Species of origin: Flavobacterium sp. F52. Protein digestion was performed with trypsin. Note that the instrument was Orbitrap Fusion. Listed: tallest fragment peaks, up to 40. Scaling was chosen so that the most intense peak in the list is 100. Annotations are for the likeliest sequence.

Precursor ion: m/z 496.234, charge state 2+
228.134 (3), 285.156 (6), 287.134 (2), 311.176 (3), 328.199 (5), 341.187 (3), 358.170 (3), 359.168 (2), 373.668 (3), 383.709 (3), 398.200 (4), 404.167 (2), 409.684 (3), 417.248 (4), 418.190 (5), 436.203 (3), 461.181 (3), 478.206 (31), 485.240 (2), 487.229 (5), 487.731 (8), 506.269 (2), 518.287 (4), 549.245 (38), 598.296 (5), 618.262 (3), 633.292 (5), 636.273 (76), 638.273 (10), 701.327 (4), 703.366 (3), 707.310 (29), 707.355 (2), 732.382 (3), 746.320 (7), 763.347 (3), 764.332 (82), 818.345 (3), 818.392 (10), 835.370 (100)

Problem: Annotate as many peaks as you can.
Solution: y4 (478.206); y5 (549.245); y6 (636.273); y7 (707.310); y8 (764.332); y9 (835.370); y9++ (418.190); b3 (228.134); b4 (285.156); y4-NH3 (461.181); y6-H2O (618.262); y8-H2O (746.320); y8-H2O++ (373.668); y9-NH3 (818.345); p-H2O++ (487.229); internal AGAS (287.134)

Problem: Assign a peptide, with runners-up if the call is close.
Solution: GVAGASAGMDR, probability 99%

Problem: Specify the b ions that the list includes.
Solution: b3 and b4.

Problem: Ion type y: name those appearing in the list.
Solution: y4, y5, y6, y7, y8 and y9.

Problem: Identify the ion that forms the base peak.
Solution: The m/z 835.370 peak is y9, meaning the last 9 residues (AGASAGMDR), charge 1+.

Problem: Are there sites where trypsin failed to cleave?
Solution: Missed sites: 0.